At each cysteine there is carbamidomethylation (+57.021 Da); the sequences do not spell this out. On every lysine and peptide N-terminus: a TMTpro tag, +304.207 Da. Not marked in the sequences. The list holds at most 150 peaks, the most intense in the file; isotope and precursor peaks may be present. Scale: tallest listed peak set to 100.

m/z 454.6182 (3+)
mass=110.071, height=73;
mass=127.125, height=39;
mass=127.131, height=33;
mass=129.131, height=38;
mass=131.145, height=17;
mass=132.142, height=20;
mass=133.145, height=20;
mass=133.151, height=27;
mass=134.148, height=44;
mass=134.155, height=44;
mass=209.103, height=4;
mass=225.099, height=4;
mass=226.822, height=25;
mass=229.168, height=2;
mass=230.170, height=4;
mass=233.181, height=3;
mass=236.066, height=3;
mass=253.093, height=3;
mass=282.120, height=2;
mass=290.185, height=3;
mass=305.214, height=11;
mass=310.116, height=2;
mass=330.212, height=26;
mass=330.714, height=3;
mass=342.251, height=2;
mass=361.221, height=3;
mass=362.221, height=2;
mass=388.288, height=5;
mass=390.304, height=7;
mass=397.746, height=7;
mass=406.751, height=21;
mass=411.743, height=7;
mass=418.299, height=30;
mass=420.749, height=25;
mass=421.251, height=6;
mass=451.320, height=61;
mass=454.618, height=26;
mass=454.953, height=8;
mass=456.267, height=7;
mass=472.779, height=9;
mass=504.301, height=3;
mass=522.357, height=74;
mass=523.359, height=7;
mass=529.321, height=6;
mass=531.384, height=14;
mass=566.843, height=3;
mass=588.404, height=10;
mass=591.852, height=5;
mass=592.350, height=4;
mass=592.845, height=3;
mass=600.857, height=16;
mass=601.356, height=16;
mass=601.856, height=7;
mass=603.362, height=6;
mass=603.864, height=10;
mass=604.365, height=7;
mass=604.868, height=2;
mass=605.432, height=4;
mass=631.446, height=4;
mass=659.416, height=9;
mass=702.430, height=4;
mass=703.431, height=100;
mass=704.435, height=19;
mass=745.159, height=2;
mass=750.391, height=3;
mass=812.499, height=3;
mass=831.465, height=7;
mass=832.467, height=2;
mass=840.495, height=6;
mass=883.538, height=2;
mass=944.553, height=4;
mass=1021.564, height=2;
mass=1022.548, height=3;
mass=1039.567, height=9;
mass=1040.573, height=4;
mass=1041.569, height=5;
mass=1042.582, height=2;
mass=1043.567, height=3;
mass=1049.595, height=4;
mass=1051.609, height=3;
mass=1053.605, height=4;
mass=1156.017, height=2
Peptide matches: {"LLGDHAK": "very high, 99%"}
PTMs: only the fixed ones | Formula: C49[13C]14H106N12[15N]4O16 | Calculated mass: 1360.8324 Da | Precursor mass error: +0.3 ppm | Explained intensity: 79% | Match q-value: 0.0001 | Protein's organism: Bdellovibrio bacteriovorus | Neutral mass: 1360.833 Da
Matched peaks:
m/z 110.071: imm(H)
m/z 127.125: reporter ion
m/z 127.131: reporter ion
m/z 129.131: reporter ion
m/z 131.145: reporter ion
m/z 132.142: reporter ion
m/z 133.145: reporter ion
m/z 133.151: reporter ion
m/z 134.148: reporter ion
m/z 134.155: reporter ion
m/z 209.103: int HA
m/z 225.099: int DH-CO
m/z 253.093: int DH
m/z 305.214: whole tag
m/z 310.116: int GDH
m/z 330.212: y3++
m/z 330.714: y3++ 13C
m/z 390.304: a1
m/z 411.743: b5-H2O++
m/z 418.299: b1
m/z 420.749: b5++
m/z 421.251: b5++ 13C
m/z 451.320: y1
m/z 454.618: precursor+++
m/z 454.953: precursor+++ 13C
m/z 456.267: b6++
m/z 472.779: y6++
m/z 522.357: y2
m/z 523.359: y2 13C
m/z 531.384: b2
m/z 588.404: b3
m/z 659.416: y3
m/z 703.431: b4
m/z 704.435: b4 13C
m/z 812.499: a5
m/z 831.465: y5
m/z 832.467: y5 13C
m/z 840.495: b5
m/z 944.553: y6

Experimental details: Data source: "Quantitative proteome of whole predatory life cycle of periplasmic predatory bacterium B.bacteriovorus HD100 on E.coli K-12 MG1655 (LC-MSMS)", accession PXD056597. Species: Bdellovibrio bacteriovorus HD100. Experimental condition: strain: HD100 and K-12 MG1655; material: cell pellet; genotype: wild type; medium: Ca/HEPES buffer. Cleaved with trypsin. Source instrument: Orbitrap Fusion Lumos.